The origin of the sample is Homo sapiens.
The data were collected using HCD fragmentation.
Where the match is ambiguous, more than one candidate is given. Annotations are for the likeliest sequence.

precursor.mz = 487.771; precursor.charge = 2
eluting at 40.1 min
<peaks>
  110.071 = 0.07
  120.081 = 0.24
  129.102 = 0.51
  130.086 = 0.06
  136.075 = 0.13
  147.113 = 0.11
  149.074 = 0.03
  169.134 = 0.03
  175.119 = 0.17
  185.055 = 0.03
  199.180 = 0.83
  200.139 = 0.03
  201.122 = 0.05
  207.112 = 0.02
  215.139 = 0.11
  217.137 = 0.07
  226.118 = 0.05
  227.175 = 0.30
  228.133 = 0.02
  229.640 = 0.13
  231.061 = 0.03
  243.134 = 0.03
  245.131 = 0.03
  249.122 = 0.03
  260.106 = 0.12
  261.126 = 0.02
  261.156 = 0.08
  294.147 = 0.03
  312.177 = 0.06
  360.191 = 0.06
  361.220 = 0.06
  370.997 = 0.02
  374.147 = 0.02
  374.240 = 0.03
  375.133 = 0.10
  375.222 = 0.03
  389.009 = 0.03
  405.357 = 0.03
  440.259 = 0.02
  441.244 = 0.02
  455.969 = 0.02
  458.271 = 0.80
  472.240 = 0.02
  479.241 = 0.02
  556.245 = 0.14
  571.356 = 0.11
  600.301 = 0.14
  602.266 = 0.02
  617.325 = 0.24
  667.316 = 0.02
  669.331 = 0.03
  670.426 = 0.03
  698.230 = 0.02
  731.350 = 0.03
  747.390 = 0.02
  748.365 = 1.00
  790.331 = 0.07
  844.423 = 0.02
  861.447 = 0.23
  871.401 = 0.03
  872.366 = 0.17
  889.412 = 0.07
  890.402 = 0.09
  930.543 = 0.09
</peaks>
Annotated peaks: y1 147.11, y2 261.16, y3 374.24, y5 617.33, y6 748.37, y7 861.45, b2 227.18, y1-18 129.10, y1-17 130.09, y4-17 472.24, y5-17 600.30, y7-17 844.42, a2 199.18, int LN-28 200.14, int LM-28 217.14, int LN 228.13, int LM 245.13, int MQ 260.11, int MQN[Deamidated] 375.13
Peptide: LLMQN[Deamidated]LNK
Estimated probability: 90%
Could also be: LLMQNLN[Deamidated]K, probability 10%
The site of the modification is ambiguous.
Elemental formula: C42H75N11O13S
Backbone bonds with an ion: 6 of 7
Measured neutral mass: 973.527 Da
Stretches of unproven order: Q4-N5